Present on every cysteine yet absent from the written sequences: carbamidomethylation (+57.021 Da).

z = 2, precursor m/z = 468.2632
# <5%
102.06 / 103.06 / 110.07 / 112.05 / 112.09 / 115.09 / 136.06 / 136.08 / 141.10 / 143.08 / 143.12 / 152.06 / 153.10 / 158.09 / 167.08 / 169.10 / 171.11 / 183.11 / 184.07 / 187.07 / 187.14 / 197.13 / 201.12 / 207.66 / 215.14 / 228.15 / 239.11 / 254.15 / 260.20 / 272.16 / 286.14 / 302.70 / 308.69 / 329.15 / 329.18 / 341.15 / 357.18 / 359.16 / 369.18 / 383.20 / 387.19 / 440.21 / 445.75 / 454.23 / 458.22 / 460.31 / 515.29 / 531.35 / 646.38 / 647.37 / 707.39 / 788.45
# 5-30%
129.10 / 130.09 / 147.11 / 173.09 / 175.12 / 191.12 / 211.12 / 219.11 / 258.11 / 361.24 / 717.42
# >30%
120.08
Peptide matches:
1) FAADAVTLK [secure]
PTMs: none
Molecular formula: C43H70N10O13
Calculated mass: 934.5124 Da
Mass error: -0.6 ppm
Share of listed intensity explained: 75%
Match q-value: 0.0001
Protein match: Transaldolase (NCU02136, Q7SE40)
Position in protein: 307-315
Peak assignments:
Imm-F	120.08
a2	191.12
b2	219.11
y1-18	129.10
y3	361.24
y1	147.11
y7	717.42
internal AAD	258.11
y1-17	130.09
y2	260.20
y5	531.35
internal AA-28	115.09
y8	788.45
y6	646.38
internal DAVT	387.19
internal AADA	329.15
internal AD	187.07
internal AVT	272.16
internal TL-18	197.13
internal TL-28	187.14
y4	460.31
internal ADAV	357.18
internal TL	215.14
internal AV-28	143.12
internal AA	143.08
internal AV	171.11
internal VT-18	183.11
internal VT	201.12
internal DAV	286.14

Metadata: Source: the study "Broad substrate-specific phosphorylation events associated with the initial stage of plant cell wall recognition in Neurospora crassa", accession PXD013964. The material is from Neurospora crassa. Sample details: strain: FGSC 2489; genotype: wild type; medium: Vogel's salts, pre-grown on 2% sucrose; treatment: D-xylose; dose: 2 mM; time: 2 minute; extract: IMAC phosphopeptide enrichment. Digest: trypsin. Mass spectrometer used: Q Exactive.